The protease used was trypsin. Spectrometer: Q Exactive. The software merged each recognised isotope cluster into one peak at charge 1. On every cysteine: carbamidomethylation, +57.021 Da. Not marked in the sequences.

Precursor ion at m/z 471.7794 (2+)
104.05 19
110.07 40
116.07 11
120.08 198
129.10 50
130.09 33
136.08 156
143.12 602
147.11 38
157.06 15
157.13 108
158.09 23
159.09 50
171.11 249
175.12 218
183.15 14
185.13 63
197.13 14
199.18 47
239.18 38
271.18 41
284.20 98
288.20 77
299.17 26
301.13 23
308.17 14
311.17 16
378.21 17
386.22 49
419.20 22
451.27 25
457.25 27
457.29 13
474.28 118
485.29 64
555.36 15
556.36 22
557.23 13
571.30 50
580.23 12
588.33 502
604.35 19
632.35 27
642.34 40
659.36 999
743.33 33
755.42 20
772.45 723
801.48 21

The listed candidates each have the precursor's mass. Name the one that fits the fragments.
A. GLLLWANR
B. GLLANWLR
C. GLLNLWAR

GLLANWLR (B). Matched b and y ion counts: 5 for A, 8 for B and 5 for C.

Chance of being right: 0.99
Peak labels:
143.12  a2
157.13  LA-CO internal
158.09  y1-NH3
159.09  imm W
171.11  b2
175.12  y1
185.13  LA internal
271.18  y2-NH3
284.20  b3
288.20  y2
299.17  LAN internal
301.13  NW internal
378.21  y6-NH3 2+
451.27  b5-H2O
457.25  y3-NH3
474.28  y3
571.30  y4-NH3
588.33  y4
642.34  y5-NH3
659.36  y5
755.42  y6-NH3
772.45  y6